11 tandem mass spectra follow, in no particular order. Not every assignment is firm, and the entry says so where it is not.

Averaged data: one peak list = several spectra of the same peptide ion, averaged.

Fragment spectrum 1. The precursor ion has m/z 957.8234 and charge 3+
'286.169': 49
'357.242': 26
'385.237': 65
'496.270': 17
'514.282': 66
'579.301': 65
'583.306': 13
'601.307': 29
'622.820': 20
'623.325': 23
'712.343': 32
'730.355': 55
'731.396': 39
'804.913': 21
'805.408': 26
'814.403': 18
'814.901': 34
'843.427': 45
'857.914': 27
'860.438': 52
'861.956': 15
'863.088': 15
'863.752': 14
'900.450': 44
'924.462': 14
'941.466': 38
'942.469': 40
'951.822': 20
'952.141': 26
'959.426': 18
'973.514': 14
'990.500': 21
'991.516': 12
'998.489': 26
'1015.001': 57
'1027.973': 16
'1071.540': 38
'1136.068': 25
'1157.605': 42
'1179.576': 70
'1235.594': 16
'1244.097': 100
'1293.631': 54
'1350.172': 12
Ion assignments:
m/z 731.396: y6
m/z 860.438: y7
m/z 973.514: y8
m/z 1157.605: y10
m/z 579.301: y10²⁺
m/z 622.820: y11²⁺
m/z 804.913: y15²⁺
m/z 941.466: y17²⁺
m/z 1015.001: y18²⁺
m/z 1071.540: y19²⁺
m/z 1136.068: y20²⁺
m/z 1179.576: y21²⁺
m/z 1244.097: y22²⁺
m/z 1293.631: y23²⁺
m/z 1350.172: y24²⁺
m/z 900.450: y24³⁺
m/z 286.169: b3
m/z 385.237: b4
m/z 514.282: b5
m/z 601.307: b6
m/z 730.355: b7
m/z 843.427: b8
m/z 990.500: b9
m/z 814.403: b15²⁺
m/z 857.914: b16²⁺
m/z 1235.594: b23²⁺
m/z 496.270: b5-H2O
m/z 583.306: b6-H2O
m/z 712.343: b7-H2O
m/z 357.242: a4
m/z 952.141: precursor-NH3³⁺
m/z 623.325: y11²⁺ M+1
m/z 805.408: y15²⁺ M+1
m/z 814.901: b15²⁺ M+1
m/z 991.516: b9 M+1
Rank 1: TALVESEIFC(+57.02)LHGGLSPSIETLDNIR
Certainty: very high, 99%
Explained intensity: 88%

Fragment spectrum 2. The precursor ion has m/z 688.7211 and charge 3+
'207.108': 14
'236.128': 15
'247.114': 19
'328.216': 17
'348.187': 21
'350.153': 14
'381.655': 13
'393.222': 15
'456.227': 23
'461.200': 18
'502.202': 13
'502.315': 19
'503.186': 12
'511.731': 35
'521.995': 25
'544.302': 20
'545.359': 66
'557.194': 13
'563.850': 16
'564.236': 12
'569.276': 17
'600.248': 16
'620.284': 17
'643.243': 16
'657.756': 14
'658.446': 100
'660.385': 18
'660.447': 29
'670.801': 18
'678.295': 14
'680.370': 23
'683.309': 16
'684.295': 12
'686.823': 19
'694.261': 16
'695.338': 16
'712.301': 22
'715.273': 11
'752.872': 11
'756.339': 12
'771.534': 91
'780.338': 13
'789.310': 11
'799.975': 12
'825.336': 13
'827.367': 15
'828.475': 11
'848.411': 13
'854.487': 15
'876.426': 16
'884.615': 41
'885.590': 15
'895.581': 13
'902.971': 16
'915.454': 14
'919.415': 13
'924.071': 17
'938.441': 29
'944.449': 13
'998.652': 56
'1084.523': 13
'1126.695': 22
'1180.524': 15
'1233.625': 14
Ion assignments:
m/z 545.359: y5
m/z 658.446: y6
m/z 771.534: y7
m/z 884.615: y8
m/z 998.652: y9
m/z 1126.695: y10
m/z 563.850: y10²⁺
m/z 564.236: b6
m/z 825.336: b8
m/z 938.441: b9
m/z 1180.524: b11
m/z 694.261: b7-NH3
m/z 328.216: ILT internal
Rank 1: SAFSGNFNLQNLLILTAIK
Certainty: high, 90%
Explained intensity: 37%

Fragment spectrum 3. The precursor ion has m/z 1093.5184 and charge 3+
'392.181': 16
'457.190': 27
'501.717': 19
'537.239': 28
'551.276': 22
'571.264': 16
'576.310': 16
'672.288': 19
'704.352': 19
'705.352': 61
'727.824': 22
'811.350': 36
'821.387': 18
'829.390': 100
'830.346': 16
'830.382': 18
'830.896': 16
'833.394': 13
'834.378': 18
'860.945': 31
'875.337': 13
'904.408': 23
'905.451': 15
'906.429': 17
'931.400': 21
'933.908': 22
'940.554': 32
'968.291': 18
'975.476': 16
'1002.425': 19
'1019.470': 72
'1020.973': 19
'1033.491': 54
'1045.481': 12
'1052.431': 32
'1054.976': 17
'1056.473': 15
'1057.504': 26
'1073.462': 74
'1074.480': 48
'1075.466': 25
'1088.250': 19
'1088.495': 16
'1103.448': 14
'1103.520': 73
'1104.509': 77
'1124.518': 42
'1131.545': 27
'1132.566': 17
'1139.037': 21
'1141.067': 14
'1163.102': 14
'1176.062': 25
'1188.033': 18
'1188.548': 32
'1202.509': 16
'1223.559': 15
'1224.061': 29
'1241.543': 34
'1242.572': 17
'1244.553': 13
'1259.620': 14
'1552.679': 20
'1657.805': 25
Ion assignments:
m/z 704.352: y6
m/z 833.394: y7
m/z 904.408: y8
m/z 975.476: y9
m/z 1131.545: y11
m/z 1259.620: y12
m/z 1657.805: y16
m/z 829.390: y16²⁺
m/z 1019.470: y20²⁺
m/z 1054.976: y21²⁺
m/z 1103.520: y22²⁺
m/z 1139.037: y23²⁺
m/z 672.288: b6
m/z 830.382: b8
m/z 931.400: b9
m/z 1002.425: b10
m/z 501.717: b10²⁺
m/z 1073.462: b11
m/z 537.239: b11²⁺
m/z 1241.543: b13
m/z 811.350: b17²⁺
m/z 1074.480: b22²⁺
m/z 1188.033: b25²⁺
m/z 1223.559: b26²⁺
m/z 1552.679: b32²⁺
m/z 1242.572: y12-NH3
m/z 457.190: b9-H2O²⁺
m/z 1056.473: b11-NH3
m/z 1045.481: a11
m/z 1132.566: y11 M+1
m/z 1188.548: b25²⁺ M+1
m/z 1224.061: b26²⁺ M+1
Rank 1: RGEEEASATAAPAPDPAPAETQVGAAEELASER
Certainty: high, 90%
Explained intensity: 55%

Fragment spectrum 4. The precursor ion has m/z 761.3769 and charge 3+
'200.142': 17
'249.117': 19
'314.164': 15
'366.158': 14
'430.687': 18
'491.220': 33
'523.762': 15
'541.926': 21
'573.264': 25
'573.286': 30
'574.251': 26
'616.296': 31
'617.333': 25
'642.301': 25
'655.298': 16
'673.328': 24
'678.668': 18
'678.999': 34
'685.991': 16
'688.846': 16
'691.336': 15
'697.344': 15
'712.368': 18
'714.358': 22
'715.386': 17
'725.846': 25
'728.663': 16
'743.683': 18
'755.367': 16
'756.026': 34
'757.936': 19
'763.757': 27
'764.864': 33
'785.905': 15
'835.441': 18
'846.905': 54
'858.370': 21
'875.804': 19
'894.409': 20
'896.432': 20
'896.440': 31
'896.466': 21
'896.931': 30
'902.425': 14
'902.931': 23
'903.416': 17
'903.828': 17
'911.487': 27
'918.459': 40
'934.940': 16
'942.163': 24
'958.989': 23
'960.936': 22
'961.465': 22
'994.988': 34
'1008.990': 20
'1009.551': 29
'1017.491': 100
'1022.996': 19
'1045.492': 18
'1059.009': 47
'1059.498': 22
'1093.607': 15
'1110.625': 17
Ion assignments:
m/z 366.158: y3
m/z 642.301: y5
m/z 725.846: y12²⁺
m/z 846.905: y14²⁺
m/z 896.466: y15²⁺
m/z 1017.491: y17²⁺
m/z 678.668: y17³⁺
m/z 249.117: b2
m/z 491.220: b4
m/z 902.425: b15²⁺
m/z 958.989: b16²⁺
m/z 1059.009: b18²⁺
m/z 1008.990: y17-NH3²⁺
m/z 573.264: b5-NH3
m/z 755.367: precursor-H2O³⁺
m/z 314.164: LAE internal
m/z 678.999: y17³⁺ M+1
m/z 902.931: b15²⁺ M+1
m/z 1059.498: b18²⁺ M+1
Rank 1: TFNQVEIKPEM(+15.99)IGHYLAEF
Certainty: high, 90%
Explained intensity: 36%

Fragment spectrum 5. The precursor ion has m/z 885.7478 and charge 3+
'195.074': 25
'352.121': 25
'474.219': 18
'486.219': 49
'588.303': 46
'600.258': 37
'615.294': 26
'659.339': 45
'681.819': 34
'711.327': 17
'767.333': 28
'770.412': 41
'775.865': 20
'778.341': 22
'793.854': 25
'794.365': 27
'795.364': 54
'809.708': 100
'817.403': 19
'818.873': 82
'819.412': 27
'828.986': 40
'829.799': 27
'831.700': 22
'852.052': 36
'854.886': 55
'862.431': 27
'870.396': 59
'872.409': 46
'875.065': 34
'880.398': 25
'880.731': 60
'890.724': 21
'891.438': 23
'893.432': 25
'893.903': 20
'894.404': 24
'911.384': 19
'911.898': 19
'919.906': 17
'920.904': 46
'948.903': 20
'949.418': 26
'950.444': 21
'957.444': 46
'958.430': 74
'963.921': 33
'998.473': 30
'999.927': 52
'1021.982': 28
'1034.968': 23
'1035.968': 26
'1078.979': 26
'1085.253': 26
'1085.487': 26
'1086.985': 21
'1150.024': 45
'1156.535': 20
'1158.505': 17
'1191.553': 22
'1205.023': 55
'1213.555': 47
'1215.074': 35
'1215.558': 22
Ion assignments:
m/z 588.303: y6
m/z 659.339: y7
m/z 817.403: y9
m/z 681.819: y14²⁺
m/z 793.854: y16²⁺
m/z 893.432: y18²⁺
m/z 957.444: y19²⁺
m/z 1085.487: y21²⁺
m/z 1213.555: y23²⁺
m/z 852.052: y24³⁺
m/z 486.219: b4
m/z 870.396: b7
m/z 998.473: b8
m/z 1156.535: b10
m/z 711.327: b12²⁺
m/z 818.873: b14²⁺
m/z 919.906: b16²⁺
m/z 948.903: y19-NH3²⁺
m/z 1205.023: y23-NH3²⁺
m/z 911.384: b16-NH3²⁺
m/z 794.365: y16²⁺ M+1
m/z 911.898: b16-NH3²⁺ M+1
m/z 949.418: y19-NH3²⁺ M+1
Rank 1: TQQQQQQQASHQQSAMSAAGGNNVK
Certainty: very high, 99%
Explained intensity: 37%

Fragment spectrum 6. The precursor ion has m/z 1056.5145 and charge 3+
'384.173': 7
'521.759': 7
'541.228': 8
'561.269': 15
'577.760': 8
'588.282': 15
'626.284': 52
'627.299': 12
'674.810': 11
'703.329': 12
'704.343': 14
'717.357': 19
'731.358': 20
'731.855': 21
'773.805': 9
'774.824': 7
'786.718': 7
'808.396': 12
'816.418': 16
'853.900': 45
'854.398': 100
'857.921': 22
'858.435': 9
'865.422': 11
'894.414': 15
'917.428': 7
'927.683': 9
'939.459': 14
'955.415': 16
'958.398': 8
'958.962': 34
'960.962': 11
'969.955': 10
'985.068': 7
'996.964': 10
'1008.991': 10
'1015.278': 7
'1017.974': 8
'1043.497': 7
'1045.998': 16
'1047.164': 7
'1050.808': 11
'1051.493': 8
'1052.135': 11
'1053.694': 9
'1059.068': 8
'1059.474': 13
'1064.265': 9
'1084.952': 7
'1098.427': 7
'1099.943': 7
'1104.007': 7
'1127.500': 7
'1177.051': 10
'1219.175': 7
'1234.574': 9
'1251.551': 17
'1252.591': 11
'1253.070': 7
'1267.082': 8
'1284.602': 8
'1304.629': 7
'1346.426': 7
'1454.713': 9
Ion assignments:
m/z 561.269: y5
m/z 703.329: y7
m/z 816.418: y8
m/z 588.282: y11²⁺
m/z 853.900: y16²⁺
m/z 958.962: y18²⁺
m/z 1251.551: b10
m/z 626.284: b10²⁺
m/z 674.810: b11²⁺
m/z 731.358: b12²⁺
m/z 808.396: b14²⁺
m/z 857.921: b15²⁺
m/z 939.459: b16²⁺
m/z 996.964: b17²⁺
m/z 1284.602: b11-CH4SO
m/z 1050.808: precursor-NH3³⁺
m/z 731.855: b12²⁺ M+1
m/z 858.435: b15²⁺ M+1
Rank 1: QLRPYM(+15.99)ESMVPLPGVYDPDFIAANQGSR
Certainty: low, 55%
Close rivals: QLRPYMESM(+15.99)VPLPGVYDPDFIAANQGSR, very low, 35%

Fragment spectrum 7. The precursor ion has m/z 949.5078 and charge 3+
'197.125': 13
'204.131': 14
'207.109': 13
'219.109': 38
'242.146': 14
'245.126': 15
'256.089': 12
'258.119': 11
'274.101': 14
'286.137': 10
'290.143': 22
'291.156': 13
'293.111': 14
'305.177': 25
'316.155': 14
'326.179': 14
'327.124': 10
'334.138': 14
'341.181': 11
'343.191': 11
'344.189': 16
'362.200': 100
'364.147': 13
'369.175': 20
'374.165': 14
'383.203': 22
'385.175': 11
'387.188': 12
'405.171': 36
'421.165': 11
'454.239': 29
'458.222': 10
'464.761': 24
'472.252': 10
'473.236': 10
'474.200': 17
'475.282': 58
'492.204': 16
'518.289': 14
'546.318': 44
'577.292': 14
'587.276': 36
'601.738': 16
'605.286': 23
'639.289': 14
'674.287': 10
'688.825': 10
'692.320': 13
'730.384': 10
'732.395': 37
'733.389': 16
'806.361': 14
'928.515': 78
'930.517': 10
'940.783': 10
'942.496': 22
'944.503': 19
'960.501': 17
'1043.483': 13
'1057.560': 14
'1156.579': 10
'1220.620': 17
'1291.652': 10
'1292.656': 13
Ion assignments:
m/z 204.131: y2
m/z 305.177: y3
m/z 362.200: y4
m/z 475.282: y5
m/z 546.318: y6
m/z 732.395: y7
m/z 928.515: y9
m/z 464.761: y9²⁺
m/z 1057.560: y10
m/z 1220.620: y11
m/z 1291.652: y12
m/z 344.189: y4-H2O
m/z 369.175: b3-NH3
m/z 242.146: AIG internal
m/z 343.191: AIGT internal
m/z 364.147: AYE internal
m/z 383.203: PVW internal
m/z 454.239: PVWA internal
m/z 733.389: y7 M+1
m/z 1292.656: y12 M+1
Rank 1: QKEKISDWTNIVLAYEPVWAIGTGK
Certainty: high, 90%
Explained intensity: 46%

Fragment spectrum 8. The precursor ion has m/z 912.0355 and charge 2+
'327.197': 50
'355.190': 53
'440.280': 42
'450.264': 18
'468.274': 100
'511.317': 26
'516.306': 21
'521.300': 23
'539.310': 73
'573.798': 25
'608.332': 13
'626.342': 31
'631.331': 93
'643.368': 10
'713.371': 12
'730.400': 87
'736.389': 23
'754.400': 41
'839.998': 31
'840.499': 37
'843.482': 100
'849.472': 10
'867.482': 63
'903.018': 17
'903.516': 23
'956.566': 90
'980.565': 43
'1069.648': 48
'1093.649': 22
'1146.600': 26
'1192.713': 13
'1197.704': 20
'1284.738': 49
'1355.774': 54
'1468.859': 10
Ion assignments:
m/z 516.306: y4
m/z 631.331: y5
m/z 730.400: y6
m/z 843.482: y7
m/z 956.566: y8
m/z 1069.648: y9
m/z 1197.704: y10
m/z 1284.738: y11
m/z 1355.774: y12
m/z 1468.859: y13
m/z 839.998: y15²⁺
m/z 355.190: b4
m/z 468.274: b5
m/z 539.310: b6
m/z 626.342: b7
m/z 754.400: b8
m/z 867.482: b9
m/z 980.565: b10
m/z 1093.649: b11
m/z 1192.713: b12
m/z 713.371: y6-NH3
m/z 450.264: b5-H2O
m/z 521.300: b6-H2O
m/z 608.332: b7-H2O
m/z 736.389: b8-H2O
m/z 849.472: b9-H2O
m/z 327.197: a4
m/z 440.280: a5
m/z 511.317: a6
m/z 903.018: precursor-H2O²⁺
m/z 903.516: precursor-NH3²⁺
m/z 840.499: y15²⁺ M+1
Rank 1: SGPIIASQLLLVDEVIR
Certainty: very high, 99%
Explained intensity: 96%

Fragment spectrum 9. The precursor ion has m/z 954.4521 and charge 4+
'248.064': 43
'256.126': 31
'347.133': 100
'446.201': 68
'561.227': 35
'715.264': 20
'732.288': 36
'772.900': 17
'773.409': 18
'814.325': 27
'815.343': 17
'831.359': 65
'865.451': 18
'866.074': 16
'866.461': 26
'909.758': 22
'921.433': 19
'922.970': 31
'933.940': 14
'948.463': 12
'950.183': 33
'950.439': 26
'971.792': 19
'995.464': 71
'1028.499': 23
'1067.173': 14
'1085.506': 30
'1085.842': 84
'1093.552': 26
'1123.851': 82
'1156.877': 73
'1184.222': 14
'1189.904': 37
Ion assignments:
m/z 772.900: y14²⁺
m/z 865.451: y16²⁺
m/z 922.970: y17²⁺
m/z 1093.552: y20²⁺
m/z 866.074: y23³⁺
m/z 909.758: y24³⁺
m/z 971.792: y26³⁺
m/z 995.464: y27³⁺
m/z 1028.499: y28³⁺
m/z 1085.506: y30³⁺
m/z 1123.851: y31³⁺
m/z 1156.877: y32³⁺
m/z 1189.904: y33³⁺
m/z 248.064: b2
m/z 347.133: b3
m/z 446.201: b4
m/z 561.227: b5
m/z 732.288: b7
m/z 831.359: b8
m/z 715.264: b7-NH3
m/z 814.325: b8-NH3
m/z 950.183: precursor-NH3⁴⁺
m/z 773.409: y14²⁺ M+1
m/z 950.439: precursor-NH3⁴⁺ M+1
m/z 1085.842: y30³⁺ M+1
Rank 1: SC(+57.02)VVDGNVASVMC(+57.02)SYNQVN(+0.98)GKPTC(+57.02)ADKDLLSGVIR
Certainty: high, 85%
Explained intensity: 87%

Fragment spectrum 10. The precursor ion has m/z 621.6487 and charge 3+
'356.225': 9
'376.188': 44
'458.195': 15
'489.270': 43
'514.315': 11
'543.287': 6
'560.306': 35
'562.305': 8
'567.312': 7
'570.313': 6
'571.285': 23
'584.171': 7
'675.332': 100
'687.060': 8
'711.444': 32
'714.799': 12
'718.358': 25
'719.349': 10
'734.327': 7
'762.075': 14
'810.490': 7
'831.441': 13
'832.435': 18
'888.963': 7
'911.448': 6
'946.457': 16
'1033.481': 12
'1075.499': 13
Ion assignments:
m/z 376.188: y4
m/z 489.270: y5
m/z 560.306: y6
m/z 675.332: y7
m/z 458.195: b4
m/z 571.285: b5
m/z 718.358: b6
m/z 831.441: b7
m/z 946.457: b8
m/z 1075.499: b9
m/z 543.287: y6-NH3
m/z 719.349: b6 M+1
Rank 1: SPC(+57.02)IIFIDEIDAIGGSR
Certainty: very high, 99%
Explained intensity: 67%

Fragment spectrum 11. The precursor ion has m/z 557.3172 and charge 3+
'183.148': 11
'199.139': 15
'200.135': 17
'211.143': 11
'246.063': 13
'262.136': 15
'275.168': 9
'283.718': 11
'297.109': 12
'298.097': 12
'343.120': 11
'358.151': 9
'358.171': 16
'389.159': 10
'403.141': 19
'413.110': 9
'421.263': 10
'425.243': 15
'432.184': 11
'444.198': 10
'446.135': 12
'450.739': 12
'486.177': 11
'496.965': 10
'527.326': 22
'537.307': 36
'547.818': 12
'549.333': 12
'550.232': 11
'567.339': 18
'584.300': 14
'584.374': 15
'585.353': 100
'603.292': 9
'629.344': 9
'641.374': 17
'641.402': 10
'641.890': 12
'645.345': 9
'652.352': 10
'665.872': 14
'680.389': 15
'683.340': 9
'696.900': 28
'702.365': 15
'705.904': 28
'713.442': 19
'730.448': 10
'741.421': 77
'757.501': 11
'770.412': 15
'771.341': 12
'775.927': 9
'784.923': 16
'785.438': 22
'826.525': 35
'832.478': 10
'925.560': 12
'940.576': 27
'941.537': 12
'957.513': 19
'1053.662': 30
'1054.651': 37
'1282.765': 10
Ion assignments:
m/z 262.136: y2
m/z 585.353: y5
m/z 713.442: y6
m/z 826.525: y7
m/z 940.576: y8
m/z 1053.662: y9
m/z 527.326: y9²⁺
m/z 641.402: y11²⁺
m/z 705.904: y12²⁺
m/z 741.421: y13²⁺
m/z 784.923: y14²⁺
m/z 389.159: b4
m/z 957.513: b9
m/z 567.339: y5-H2O
m/z 696.900: y12-H2O²⁺
m/z 775.927: y14-H2O²⁺
m/z 486.177: b5-H2O
m/z 183.148: PL-CO internal
m/z 211.143: PL internal
m/z 358.151: Q(+0.98)DI internal
m/z 403.141: SAQ(+0.98)D internal
m/z 785.438: y14²⁺ M+1
m/z 1054.651: y9 M+1
Rank 1: TSAQ(+0.98)DIINLKPLIDK
Certainty: high, 85%
Close rivals: TSAQDIIN(+0.98)LKPLIDK, very low, 15%
Explained intensity: 53%

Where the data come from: The sample under study is from Zea mays. The peptide ions were fragmented by CID.